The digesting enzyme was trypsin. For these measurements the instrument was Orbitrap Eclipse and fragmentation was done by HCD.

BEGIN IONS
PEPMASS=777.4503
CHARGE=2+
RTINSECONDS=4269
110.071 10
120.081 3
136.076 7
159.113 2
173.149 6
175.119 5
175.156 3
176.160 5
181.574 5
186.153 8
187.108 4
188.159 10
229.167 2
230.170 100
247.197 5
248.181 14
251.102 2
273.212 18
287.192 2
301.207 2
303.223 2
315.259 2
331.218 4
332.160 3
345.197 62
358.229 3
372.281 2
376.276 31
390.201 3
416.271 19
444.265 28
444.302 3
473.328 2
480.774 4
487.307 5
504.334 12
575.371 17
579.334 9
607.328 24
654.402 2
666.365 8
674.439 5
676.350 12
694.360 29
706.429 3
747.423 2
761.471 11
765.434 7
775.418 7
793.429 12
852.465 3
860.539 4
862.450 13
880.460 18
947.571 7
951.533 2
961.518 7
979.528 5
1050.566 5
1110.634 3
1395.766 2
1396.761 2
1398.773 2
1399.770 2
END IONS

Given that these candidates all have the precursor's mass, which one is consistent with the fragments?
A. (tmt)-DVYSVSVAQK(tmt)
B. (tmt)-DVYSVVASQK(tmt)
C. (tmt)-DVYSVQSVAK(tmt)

Best fit: A

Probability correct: 99%
Peaks accounted for: 136.076 [imm Y] | 159.113 [int. SV-28] | 187.108 [int. SV] | 230.170 [tag ion] | 251.102 [int. YS] | 345.197 [b1] | 376.276 [y1] | 416.271 [a2] | 444.265 [b2] | 487.307 [y2-17] | 504.334 [y2] | 575.371 [y3] | 579.334 [a3] | 607.328 [b3] | 666.365 [a4] | 674.439 [y4] | 676.350 [b4-18] | 694.360 [b4] | 761.471 [y5] | 765.434 [a5] | 775.418 [b5-18] | 793.429 [b5] | 852.465 [a6] | 860.539 [y6] | 862.450 [b6-18] | 880.460 [b6] | 947.571 [y7] | 951.533 [a7] | 961.518 [b7-18] | 979.528 [b7] | 1050.566 [b8] | 1110.634 [y8]